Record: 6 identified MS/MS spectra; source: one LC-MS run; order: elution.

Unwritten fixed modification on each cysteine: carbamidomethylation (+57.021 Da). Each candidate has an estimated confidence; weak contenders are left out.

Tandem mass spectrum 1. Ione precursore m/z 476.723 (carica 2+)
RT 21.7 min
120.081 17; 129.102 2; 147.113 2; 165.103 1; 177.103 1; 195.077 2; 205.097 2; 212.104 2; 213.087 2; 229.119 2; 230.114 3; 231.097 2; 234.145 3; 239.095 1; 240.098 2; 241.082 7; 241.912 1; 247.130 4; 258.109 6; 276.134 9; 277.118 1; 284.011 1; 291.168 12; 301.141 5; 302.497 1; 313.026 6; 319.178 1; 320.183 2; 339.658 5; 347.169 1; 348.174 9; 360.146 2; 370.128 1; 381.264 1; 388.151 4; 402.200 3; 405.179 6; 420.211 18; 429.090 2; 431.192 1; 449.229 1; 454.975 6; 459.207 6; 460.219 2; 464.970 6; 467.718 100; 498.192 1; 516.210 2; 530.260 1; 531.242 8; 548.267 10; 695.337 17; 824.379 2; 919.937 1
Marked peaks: 147.113 (y1); 234.145 (y2); 291.168 (y3); 420.211 (y4); 548.267 (y5); 695.337 (y6); 348.174 (y6++); 824.379 (y7); 258.109 (b2); 405.179 (b3); 129.102 (y1-H2O); 402.200 (y4-H2O); 530.260 (y5-H2O); 531.242 (y5-NH3); 339.658 (y6-NH3++); 240.098 (b2-H2O); 241.082 (b2-NH3); 388.151 (b3-NH3); 516.210 (b4-NH3); 230.114 (a2); 467.718 (prec-H2O++); 276.134 (int. FQ); 277.118 (int. EF); 120.081 (imm F)
Hits: {"QEFQEGSK": "firm, 99%"}
Mods: none
Protein's organism: Homo sapiens
Residues the ladder does not order: none

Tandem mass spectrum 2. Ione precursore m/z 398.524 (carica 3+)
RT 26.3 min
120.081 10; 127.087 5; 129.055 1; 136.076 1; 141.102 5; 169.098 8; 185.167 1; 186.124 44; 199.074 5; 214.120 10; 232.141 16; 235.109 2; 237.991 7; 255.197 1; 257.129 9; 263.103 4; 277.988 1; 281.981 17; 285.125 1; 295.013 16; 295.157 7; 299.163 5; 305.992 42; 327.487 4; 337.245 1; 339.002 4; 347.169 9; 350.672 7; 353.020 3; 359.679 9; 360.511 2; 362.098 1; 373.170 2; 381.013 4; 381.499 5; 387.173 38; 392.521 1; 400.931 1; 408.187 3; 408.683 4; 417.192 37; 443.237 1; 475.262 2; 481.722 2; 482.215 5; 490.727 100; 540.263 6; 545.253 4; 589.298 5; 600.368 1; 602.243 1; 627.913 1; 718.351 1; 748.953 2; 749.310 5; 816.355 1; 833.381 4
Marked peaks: 232.141 (y2); 347.169 (y3); 475.262 (y4); 295.157 (y5++); 718.351 (y6); 359.679 (y6++); 833.381 (y7); 417.192 (y7++); 490.727 (y8++); 327.487 (y8+++); 540.263 (y9++); 360.511 (y9+++); 214.120 (b2); 481.722 (b8++); 350.672 (y6-H2O++); 816.355 (y7-NH3); 408.187 (y7-H2O++); 408.683 (y7-NH3++); 482.215 (y8-NH3++); 186.124 (a2); 392.521 (prec-H2O+++); 235.109 (int. FD-CO); 263.103 (int. FD); 120.081 (imm F)
Hits: {"NVFDENKDGR": "firm, 99%"}
Mods: none
Protein's organism: Homo sapiens
Residues the ladder does not order: G9-R10

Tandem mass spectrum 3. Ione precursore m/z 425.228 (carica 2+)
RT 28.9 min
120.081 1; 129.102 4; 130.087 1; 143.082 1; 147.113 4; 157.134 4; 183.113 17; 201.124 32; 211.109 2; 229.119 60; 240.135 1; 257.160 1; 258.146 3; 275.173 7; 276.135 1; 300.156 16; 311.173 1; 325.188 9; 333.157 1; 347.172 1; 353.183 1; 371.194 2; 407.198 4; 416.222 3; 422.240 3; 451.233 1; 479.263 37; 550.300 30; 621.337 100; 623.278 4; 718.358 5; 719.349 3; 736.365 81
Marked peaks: 147.113 (y1); 275.173 (y2); 422.240 (y3); 479.263 (y4); 240.135 (y4++); 550.300 (y5); 621.337 (y6); 311.173 (y6++); 736.365 (y7); 229.119 (b2); 300.156 (b3); 371.194 (b4); 129.102 (y1-H2O); 130.087 (y1-NH3); 257.160 (y2-H2O); 258.146 (y2-NH3); 718.358 (y7-H2O); 211.109 (b2-H2O); 353.183 (b4-H2O); 201.124 (a2); 416.222 (prec-H2O++); 143.082 (int. AA); 276.135 (int. FQ); 333.157 (int. GFQ); 347.172 (int. AAGF); 120.081 (imm F)
Hits: {"LDAAGFQK": "firm, 99%"}
Mods: none
Protein's organism: Homo sapiens
Residues the ladder does not order: none

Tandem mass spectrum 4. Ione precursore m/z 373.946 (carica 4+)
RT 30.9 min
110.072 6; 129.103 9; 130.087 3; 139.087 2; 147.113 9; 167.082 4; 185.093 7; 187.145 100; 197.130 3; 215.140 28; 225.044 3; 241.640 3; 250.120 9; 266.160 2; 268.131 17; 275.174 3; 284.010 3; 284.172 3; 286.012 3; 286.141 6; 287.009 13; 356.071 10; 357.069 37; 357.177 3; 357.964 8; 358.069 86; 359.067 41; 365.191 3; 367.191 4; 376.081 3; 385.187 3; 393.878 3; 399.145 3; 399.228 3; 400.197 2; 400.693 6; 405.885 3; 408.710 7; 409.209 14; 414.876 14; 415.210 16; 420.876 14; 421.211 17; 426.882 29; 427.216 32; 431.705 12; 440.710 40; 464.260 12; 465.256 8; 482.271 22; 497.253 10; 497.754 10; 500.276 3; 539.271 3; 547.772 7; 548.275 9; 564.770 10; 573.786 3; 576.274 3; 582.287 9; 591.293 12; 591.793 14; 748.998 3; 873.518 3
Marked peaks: 147.113 (y1); 284.172 (y2); 482.271 (y4); 241.640 (y4++); 367.191 (y6++); 440.710 (y7++); 497.253 (y8++); 547.772 (y9++); 591.293 (y10++); 426.882 (y11+++); 215.140 (b2); 399.228 (b4); 500.276 (b5); 129.103 (y1-H2O); 130.087 (y1-NH3); 266.160 (y2-H2O); 464.260 (y4-H2O); 408.710 (y7-CH4SO++); 431.705 (y7-H2O++); 465.256 (y8-CH4SO++); 539.271 (y9-NH3++); 582.287 (y10-H2O++); 197.130 (b2-H2O); 187.145 (a2); 167.082 (int. PS-H2O); 185.093 (int. PS); 268.131 (int. PST-H2O); 286.141 (int. PST); 399.145 (int. M(+15.99)NH); 110.072 (imm H); 427.216 (y11+++ isotope); 497.754 (y8++ isotope); 548.275 (y9++ isotope); 591.793 (y10++ isotope)
Hits: {"TLPSTIM(+15.99)NHPTHK": "firm, 99%"}
Mods: oxidation on M7
Protein's organism: Homo sapiens
Residues the ladder does not order: T1-L2, N8-H9, P10-T11

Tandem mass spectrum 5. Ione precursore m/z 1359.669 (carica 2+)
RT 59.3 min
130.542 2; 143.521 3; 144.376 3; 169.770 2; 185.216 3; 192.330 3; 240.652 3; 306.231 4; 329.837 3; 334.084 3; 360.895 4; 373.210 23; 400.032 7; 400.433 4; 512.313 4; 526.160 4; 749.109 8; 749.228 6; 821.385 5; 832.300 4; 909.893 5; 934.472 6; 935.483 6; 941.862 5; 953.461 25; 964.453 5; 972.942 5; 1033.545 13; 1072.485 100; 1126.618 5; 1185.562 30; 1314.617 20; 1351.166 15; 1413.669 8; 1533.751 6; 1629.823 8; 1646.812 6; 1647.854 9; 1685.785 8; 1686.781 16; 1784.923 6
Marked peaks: 373.210 (y3); 1072.485 (y9); 1185.562 (y10); 1314.617 (y11); 1413.669 (y12); 1685.785 (y15); 512.313 (b5); 934.472 (b8); 1033.545 (b9); 1533.751 (b14); 1629.823 (b15-NH3); 1351.166 (prec-NH3++); 935.483 (b8 isotope); 1686.781 (y15 isotope)
Hits: {"IVDAIYQMVGNTVELPEEENTPEK": "good, 90%"}
Mods: none
Protein's organism: Homo sapiens
Residues the ladder does not order: I1-I5, Y6-M8, G10-T12, P16-T21, P22-K24

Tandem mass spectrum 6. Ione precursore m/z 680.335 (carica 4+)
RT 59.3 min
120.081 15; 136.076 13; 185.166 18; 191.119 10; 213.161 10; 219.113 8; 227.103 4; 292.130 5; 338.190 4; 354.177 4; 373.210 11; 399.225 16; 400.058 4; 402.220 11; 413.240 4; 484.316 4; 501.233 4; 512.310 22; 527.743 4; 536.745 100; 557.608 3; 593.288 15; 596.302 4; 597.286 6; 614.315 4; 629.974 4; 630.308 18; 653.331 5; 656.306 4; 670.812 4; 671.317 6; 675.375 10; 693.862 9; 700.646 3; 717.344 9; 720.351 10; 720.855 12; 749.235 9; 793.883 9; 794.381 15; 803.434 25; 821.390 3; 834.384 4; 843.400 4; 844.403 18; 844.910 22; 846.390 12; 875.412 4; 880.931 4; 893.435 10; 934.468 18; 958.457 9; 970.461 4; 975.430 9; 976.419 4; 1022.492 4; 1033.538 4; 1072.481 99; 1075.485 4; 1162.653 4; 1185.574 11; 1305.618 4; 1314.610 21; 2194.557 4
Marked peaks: 373.210 (y3); 717.344 (y6); 846.390 (y7); 975.430 (y8); 1072.481 (y9); 536.745 (y9++); 1185.574 (y10); 593.288 (y10++); 1314.610 (y11); 843.400 (y15++); 958.457 (y17++); 1022.492 (y18++); 213.161 (b2); 399.225 (b4); 512.310 (b5); 675.375 (b6); 803.434 (b7); 934.468 (b8); 1033.538 (b9); 527.743 (y9-H2O++); 185.166 (a2); 484.316 (a5); 227.103 (int. PE); 292.130 (int. YQ); 136.076 (imm Y)
Hits: {"IVDAIYQMVGNTVELPEEENTPEK": "firm, 99%"}
Mods: none
Protein's organism: Homo sapiens
Residues the ladder does not order: I1-V2, D3-A4, G10-V13, E19-T21, P22-K24

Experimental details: The sample comes from Homo sapiens. Note that fragmentation was by HCD.